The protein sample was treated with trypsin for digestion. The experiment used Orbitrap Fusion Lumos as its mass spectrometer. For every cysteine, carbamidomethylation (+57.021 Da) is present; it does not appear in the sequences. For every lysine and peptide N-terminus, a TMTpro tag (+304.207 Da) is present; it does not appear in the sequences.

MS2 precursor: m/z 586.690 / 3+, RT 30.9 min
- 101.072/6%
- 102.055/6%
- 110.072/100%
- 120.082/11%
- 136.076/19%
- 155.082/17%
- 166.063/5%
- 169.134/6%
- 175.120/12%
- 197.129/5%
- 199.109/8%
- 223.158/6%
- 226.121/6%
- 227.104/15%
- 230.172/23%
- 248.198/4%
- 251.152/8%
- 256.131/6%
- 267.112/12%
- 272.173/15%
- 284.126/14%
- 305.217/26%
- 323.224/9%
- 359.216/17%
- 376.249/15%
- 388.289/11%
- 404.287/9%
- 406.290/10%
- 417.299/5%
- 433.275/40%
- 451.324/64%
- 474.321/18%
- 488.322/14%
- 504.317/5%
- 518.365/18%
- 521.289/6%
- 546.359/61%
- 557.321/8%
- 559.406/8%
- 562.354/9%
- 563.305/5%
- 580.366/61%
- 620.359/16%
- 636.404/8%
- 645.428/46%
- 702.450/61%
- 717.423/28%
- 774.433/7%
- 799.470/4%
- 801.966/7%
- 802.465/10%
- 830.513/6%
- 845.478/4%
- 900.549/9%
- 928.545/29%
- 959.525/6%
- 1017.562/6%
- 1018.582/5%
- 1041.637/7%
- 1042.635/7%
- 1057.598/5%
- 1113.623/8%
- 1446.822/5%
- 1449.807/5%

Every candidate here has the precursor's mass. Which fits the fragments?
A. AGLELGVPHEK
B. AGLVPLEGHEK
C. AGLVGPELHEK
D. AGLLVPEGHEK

AGLVGPELHEK, choice C. How many b and y ions does each candidate match? 8 for A, 12 for B, 14 for C and 9 for D.

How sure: confident
Peak identities:
immonium H	110.072
y1	451.324
b3	546.359
b5	702.450
y2	580.366
b4	645.428
b2	433.275
b7	928.545
y3	717.423
cleaved tag	305.217
a3	518.365
y3^2+	359.216
internal GP	155.082
internal PE	227.104
b1	376.249
internal GPE	284.126
internal HE	267.112
a7	900.549
y2-18	562.354
internal LH	251.152
y7	1113.623
y7^2+	557.321
internal PE-28	199.109
b8 isotope	1042.635
b8	1041.637
internal LH-28	223.158
immonium E	102.055
y4	830.513